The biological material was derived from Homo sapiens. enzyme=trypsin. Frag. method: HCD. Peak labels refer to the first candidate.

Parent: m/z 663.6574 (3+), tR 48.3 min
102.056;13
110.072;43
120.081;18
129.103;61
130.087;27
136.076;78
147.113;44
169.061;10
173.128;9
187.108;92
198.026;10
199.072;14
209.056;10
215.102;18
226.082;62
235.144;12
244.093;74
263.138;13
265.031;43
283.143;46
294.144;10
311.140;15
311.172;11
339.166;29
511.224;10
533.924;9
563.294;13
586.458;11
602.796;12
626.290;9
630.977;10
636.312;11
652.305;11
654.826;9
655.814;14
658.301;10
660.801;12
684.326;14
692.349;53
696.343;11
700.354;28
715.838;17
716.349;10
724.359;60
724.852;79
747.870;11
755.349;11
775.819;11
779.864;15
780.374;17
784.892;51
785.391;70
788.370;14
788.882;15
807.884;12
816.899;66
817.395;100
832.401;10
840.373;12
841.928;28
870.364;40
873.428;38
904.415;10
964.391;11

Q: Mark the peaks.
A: 147.113 [y1+ +K]; 563.294 [y4+ +ERM]; 700.354 [y5+ +H]; 602.796 [y9++]; 724.359 [y11++ +GW]; 788.370 [y12++ +Q]; 816.899 [y13++ +G]; 873.428 [y14++ +L]; 244.093 [b2+ +EN]; 129.103 [y1-H2O+]; 130.087 [y1-NH3+]; 692.349 [y11-CH4SO++]; 715.838 [y11-NH3++]; 779.864 [y12-NH3++]; 784.892 [y13-CH4SO++]; 807.884 [y13-H2O++]; 226.082 [b2-H2O+]; 339.166 [b3-H2O+]; 102.056 [a1+]; 110.072 [immonium H]; 785.391 [y13-CH4SO++ M+1]; 817.395 [y13++ M+1]

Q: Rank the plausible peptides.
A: ENLGQGWM(ox)TQKHERMK
Confidence: 0.99
Runners-up: nothing close

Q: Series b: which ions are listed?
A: b2.

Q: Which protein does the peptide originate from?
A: Epoxide hydrolase 1 (EPHX1, P07099), residues 376 to 391.

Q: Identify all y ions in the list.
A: y1, y4, y5, y9, y11, y12, y13 and y14.